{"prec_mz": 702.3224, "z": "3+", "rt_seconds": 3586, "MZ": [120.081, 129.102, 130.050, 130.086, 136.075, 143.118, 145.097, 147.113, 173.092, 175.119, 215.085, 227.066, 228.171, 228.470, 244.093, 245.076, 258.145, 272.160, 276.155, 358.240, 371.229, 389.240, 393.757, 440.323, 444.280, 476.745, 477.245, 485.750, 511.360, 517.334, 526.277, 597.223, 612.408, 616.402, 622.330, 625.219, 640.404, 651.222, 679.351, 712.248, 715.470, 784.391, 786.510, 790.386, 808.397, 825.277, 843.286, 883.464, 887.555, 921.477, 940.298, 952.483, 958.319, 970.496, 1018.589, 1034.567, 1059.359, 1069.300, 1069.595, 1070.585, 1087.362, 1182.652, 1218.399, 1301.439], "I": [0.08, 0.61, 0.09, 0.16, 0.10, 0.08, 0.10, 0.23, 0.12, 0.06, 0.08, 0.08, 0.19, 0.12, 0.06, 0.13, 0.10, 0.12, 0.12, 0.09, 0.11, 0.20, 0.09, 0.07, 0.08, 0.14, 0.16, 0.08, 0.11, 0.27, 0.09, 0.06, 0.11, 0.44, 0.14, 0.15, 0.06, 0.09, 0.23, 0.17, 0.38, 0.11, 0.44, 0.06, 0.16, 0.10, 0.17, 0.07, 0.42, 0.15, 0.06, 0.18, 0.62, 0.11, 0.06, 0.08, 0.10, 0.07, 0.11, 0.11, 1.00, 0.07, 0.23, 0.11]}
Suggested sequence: [+42.0106]-SDQDHSMDEMTAVVKIEK (99%)
Modifications: acetylation on the N-terminus; Calculated monoisotopic mass: 2103.9453 Da; Error: +0.0 ppm; Explained intensity: 71%; Bonds covered: 15 of 17; From protein: Transcription factor Sp1 (SP1, P08047); Organism: Homo sapiens; Measured neutral mass: 2103.945 Da; Residues the ladder does not order: Q3-H5
Annotation: y1 +K 147.11, y2 +E 276.16, y3 +I 389.24, y4 +K 517.33, y5 +V 616.40, y6 +V 715.47, y6++ 358.24, y7 +A 786.51, y7++ 393.76, y8 +T 887.56, y8++ 444.28, y9 +M 1018.59, b1 +[+42.0106]-S 130.05, b2 +D 245.08, b5 +QDH 625.22, b6 +S 712.25, b7 +M 843.29, b8 +D 958.32, b9 +E 1087.36, b10 +M 1218.40, y1-H2O 129.10, y1-NH3 130.09, y2-H2O 258.15, y3-H2O 371.23, b2-H2O 227.07, b7-H2O 825.28, b11-H2O 1301.44, b11-H2O++ 651.22, a5 597.22, internal TA-CO 145.10, internal TA 173.09, internal VK 228.17, internal DQ 244.09, internal TAV 272.16, internal VVKI 440.32

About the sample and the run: Source organism: Homo sapiens. Sample details: strain: HEK-293T; material: nuclear extract; extract: mNeonGreen-Trap immunoprecipitation. The proteins were cleaved with trypsin. Acquired on Orbitrap Exploris 480 with HCD.